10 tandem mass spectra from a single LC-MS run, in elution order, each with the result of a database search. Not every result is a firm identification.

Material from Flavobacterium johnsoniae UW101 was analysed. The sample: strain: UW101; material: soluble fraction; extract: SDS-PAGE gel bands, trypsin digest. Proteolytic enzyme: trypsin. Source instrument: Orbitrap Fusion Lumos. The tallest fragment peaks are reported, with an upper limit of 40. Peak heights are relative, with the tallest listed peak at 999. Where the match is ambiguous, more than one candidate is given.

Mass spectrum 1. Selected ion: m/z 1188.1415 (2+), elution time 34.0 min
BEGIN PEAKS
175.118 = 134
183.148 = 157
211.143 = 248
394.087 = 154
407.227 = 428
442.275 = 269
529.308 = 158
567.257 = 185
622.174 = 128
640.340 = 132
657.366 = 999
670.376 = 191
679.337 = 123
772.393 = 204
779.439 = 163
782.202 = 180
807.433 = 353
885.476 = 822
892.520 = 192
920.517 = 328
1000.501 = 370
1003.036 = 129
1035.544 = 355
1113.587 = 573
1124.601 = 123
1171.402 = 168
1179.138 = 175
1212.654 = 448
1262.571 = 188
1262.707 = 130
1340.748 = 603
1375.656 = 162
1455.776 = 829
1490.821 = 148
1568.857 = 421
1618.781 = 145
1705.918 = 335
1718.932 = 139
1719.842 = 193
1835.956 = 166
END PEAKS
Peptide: KIEGLEHIDKVIDIDQSPIGR - 0.99
Monoisotopic mass: 2374.2856 Da
Fragment assignments:
- 657.37: y6
- 1455.78: y13
- 885.48: y8
- 1340.75: y12
- 1113.59: y10
- 1212.65: y11
- 1568.86: y14
- 1000.50: y9
- 1035.54: b9
- 807.43: b7
- 1705.92: y15
- 920.52: b8
- 442.28: y4
- 211.14: PI internal
- 772.39: y7
- 892.52: a8
- 670.38: b6
- 1179.14: precursor-H2O 2+
- 779.44: a7
- 529.31: y5
- 183.15: PI-CO internal
- 1490.82: b13
- 1718.93: b15
- 175.12: y1
- 640.34: y6-NH3
- 1262.71: b11
- 1003.04: y18 2+

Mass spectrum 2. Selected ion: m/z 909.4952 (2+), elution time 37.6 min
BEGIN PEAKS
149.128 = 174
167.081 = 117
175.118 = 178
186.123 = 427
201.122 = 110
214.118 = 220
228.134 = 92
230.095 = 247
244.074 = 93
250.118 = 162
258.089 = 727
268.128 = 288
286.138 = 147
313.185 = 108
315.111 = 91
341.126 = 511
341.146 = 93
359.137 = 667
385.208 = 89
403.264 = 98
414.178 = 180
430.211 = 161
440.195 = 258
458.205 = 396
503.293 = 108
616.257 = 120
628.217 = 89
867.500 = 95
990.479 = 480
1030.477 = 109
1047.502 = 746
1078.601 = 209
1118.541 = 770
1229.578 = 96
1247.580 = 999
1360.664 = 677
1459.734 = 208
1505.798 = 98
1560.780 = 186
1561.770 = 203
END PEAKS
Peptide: NVVEGLQGNLFMLAGKK - 0.90
Monoisotopic mass: 1816.9869 Da
Fragment assignments:
- 186.12: a2
- 214.12: b2
- 1078.60: y10
- 313.19: b3
- 1505.80: y14
- 403.26: y4

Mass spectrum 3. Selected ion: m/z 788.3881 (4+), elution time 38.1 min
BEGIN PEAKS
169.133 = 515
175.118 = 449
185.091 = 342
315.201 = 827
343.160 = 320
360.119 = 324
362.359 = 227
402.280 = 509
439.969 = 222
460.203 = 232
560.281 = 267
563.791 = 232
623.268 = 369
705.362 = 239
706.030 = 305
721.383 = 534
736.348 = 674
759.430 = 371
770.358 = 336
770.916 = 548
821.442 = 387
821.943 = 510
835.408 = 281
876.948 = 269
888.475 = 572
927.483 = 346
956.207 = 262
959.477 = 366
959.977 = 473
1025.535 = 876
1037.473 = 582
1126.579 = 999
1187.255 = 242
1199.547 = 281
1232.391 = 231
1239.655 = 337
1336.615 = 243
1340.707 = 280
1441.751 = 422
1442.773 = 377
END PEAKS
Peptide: TDKDYLVSDPVM[Oxidation]ETVTTLTHEELDKVR - 0.99
Monoisotopic mass: 3149.5438 Da
Fragment assignments:
- 1126.58: y9
- 1025.54: y8
- 736.35: b6
- 1037.47: b9
- 888.48: y7
- 770.92: y13 2+
- 721.38: y12 2+
- 821.94: y14 2+ 13C
- 402.28: y3
- 959.98: y16 2+ 13C
- 175.12: y1
- 1441.75: y12
- 821.44: y14 2+
- 759.43: y6
- 623.27: b5
- 959.48: y16 2+
- 927.48: y16-CH4SO 2+
- 1239.66: y10
- 835.41: b7
- 1340.71: y11
- 876.95: y15-H2O 2+
- 705.36: y18 3+
- 460.20: b4
- 563.79: y9 2+

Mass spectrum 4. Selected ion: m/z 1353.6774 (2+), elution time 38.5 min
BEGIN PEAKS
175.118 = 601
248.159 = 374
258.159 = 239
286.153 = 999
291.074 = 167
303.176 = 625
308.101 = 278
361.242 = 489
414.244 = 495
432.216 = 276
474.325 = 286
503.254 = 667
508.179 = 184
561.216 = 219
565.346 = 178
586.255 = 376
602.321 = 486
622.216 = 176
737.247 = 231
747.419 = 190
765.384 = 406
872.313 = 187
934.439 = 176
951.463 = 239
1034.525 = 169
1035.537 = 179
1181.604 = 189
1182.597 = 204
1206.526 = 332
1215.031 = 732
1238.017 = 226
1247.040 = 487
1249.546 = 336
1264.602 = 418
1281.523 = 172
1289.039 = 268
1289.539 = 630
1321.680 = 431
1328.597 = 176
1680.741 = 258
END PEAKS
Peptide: VWLQGEQNDDKIVFTADSDAILTK - 0.90
Monoisotopic mass: 2705.3548 Da
Fragment assignments:
- 286.15: b2
- 361.24: y3
- 248.16: y2
- 474.33: y4
- 258.16: a2
- 747.42: y7
- 1181.60: y11
- 1035.54: y10 13C
- 1034.53: y10

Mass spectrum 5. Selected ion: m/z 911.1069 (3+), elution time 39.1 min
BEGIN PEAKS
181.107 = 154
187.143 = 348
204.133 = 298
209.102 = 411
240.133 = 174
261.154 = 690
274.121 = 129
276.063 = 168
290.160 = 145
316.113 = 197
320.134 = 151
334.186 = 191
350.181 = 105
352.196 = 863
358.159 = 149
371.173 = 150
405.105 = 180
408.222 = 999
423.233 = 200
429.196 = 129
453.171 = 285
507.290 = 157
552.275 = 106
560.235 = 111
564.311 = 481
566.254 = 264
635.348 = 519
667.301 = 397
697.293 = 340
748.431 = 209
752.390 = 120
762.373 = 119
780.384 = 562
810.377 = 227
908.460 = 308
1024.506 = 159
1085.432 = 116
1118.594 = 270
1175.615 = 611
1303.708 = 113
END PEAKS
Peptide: TLHAEDLMIC[Carbamidomethyl]DEKGPLC[Carbamidomethyl]IAGVFGGK - 0.99
Monoisotopic mass: 2730.3179 Da
Fragment assignments:
- 408.22: y4
- 352.20: b3
- 261.15: y3
- 1175.62: y12
- 780.38: b7
- 635.35: y7
- 564.31: y6
- 209.10: HA internal
- 667.30: b6
- 187.14: a2
- 908.46: y9
- 204.13: y2
- 453.17: HAED internal
- 1118.59: y11
- 748.43: y8
- 423.23: b4
- 316.11: AED internal
- 334.19: b3-H2O
- 405.11: C[Carbamidomethyl]DE internal
- 276.06: C[Carbamidomethyl]D internal
- 1024.51: b9
- 507.29: y5
- 181.11: HA-CO internal
- 371.17: PLC[Carbamidomethyl] internal
- 358.16: EDL internal
- 274.12: IC[Carbamidomethyl] internal
- 429.20: AEDL internal
- 752.39: a7
- 762.37: b7-H2O
- 1303.71: y13
- 552.28: b5

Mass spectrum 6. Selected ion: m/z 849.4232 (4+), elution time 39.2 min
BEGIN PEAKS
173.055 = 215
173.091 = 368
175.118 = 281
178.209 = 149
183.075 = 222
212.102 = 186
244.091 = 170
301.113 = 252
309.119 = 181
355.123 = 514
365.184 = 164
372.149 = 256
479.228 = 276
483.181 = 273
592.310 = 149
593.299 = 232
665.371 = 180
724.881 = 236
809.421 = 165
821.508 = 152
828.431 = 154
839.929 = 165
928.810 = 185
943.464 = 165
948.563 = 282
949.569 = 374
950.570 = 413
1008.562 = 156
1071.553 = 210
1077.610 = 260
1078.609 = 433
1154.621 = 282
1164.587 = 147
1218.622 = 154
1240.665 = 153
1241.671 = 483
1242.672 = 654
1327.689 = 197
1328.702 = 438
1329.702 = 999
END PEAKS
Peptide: EAGDQILNVEHLSASVDGEVLFKDVHLNM[Oxidation]AK - 0.60
Fragment assignments:
- 355.12: b4-H2O
- 173.09: a2
- 1154.62: y10-CH4SO
- 479.23: y4
- 483.18: b5-H2O
- 372.15: AGDQ internal
- 301.11: GDQ internal
- 183.08: b2-H2O
- 1071.55: y9
- 665.37: y6-CH4SO
- 244.09: AGD internal
- 943.46: y8
- 365.18: y3
- 828.43: y7
- 1218.62: y10
- 592.31: y5

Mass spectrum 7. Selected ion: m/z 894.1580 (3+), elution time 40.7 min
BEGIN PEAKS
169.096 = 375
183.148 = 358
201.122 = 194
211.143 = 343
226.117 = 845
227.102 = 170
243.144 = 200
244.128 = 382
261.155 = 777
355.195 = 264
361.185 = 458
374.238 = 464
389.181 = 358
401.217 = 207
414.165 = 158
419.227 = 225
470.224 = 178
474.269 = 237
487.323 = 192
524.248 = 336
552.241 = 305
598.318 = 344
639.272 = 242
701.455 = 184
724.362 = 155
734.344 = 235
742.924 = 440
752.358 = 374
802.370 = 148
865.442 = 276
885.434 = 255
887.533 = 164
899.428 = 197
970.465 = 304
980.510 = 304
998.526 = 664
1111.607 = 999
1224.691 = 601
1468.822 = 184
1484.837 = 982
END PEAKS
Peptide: IPAGYYSLFAIPEKDKWTIIINK - 0.90
Monoisotopic mass: 2679.4676 Da
Fragment assignments:
- 1484.84: y12
- 226.12: PAG internal
- 261.16: y2
- 374.24: y3
- 742.92: y12 2+
- 244.13: y2-NH3
- 752.36: b7
- 183.15: a2
- 389.18: PAGY internal
- 598.32: PEKDK internal
- 211.14: b2
- 552.24: PAGYY internal
- 865.44: b8
- 355.20: PEK internal
- 639.27: PAGYYS internal
- 734.34: b7-H2O
- 419.23: SLFA internal
- 401.22: WTI internal
- 243.14: y2-H2O
- 487.32: y4
- 701.46: y6
- 470.22: PEKD internal
- 887.53: y7
- 414.17: YYS internal
- 724.36: a7

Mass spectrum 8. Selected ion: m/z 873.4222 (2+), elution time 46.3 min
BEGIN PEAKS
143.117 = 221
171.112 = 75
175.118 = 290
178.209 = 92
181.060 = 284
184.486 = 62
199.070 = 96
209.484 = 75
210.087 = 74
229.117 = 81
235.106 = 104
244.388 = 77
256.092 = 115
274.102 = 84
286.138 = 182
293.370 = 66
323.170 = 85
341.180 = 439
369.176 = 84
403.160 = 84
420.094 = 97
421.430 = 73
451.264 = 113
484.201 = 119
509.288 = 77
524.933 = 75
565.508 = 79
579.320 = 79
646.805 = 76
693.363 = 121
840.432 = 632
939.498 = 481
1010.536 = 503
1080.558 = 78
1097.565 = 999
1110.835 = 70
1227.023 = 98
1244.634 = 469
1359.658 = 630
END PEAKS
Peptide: ESGIDFSAVFNQYLR - 0.99
Monoisotopic mass: 1744.8420 Da
Fragment assignments:
- 1097.57: y9
- 840.43: y6
- 1359.66: y11
- 1010.54: y8
- 939.50: y7
- 1244.63: y10
- 175.12: y1
- 143.12: GI-CO internal
- 286.14: GID internal
- 693.36: y5
- 484.20: b5-H2O
- 256.09: b3-H2O
- 451.26: y3
- 235.11: FS internal
- 199.07: b2-H2O
- 369.18: b4-H2O
- 274.10: b3
- 229.12: ID internal
- 579.32: y4
- 171.11: GI internal

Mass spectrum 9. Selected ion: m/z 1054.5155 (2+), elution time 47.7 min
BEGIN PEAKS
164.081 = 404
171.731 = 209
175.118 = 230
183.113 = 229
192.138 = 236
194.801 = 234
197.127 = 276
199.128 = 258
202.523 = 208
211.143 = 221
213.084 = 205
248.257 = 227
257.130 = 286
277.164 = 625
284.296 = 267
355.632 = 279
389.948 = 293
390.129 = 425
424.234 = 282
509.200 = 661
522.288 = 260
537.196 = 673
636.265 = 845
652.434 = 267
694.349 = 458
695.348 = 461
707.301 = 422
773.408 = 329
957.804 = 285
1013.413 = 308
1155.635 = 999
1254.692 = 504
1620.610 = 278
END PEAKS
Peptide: [Gln->pyro-Glu]-QYDFVAM[Oxidation]VPLQVQNSIEK - 0.90
Monoisotopic mass: 2107.0296 Da
Fragment assignments:
- 1155.64: y10
- 636.27: b5
- 537.20: b4
- 509.20: a4
- 1254.69: y11
- 390.13: b3
- 707.30: b6

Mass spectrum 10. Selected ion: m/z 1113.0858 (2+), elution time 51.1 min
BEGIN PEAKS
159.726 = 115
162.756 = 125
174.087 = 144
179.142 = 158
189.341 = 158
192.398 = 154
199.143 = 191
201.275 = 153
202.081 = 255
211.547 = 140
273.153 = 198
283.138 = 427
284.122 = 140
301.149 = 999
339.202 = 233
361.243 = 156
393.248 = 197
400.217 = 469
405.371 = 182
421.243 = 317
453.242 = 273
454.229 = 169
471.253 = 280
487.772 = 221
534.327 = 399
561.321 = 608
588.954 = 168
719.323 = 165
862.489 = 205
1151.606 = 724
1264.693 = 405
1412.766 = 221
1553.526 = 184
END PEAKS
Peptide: NSVVAIETFISTTSTIAETLK - 0.90
Monoisotopic mass: 2224.1838 Da
Fragment assignments:
- 301.15: b3
- 1151.61: y11
- 561.32: y5
- 400.22: b4
- 283.14: b3-H2O
- 1264.69: y12
- 471.25: b5
- 453.24: b5-H2O
- 202.08: b2
- 862.49: y8
- 273.15: a3
- 199.14: VV internal
- 454.23: b5-NH3
- 361.24: y3
- 174.09: a2
- 284.12: b3-NH3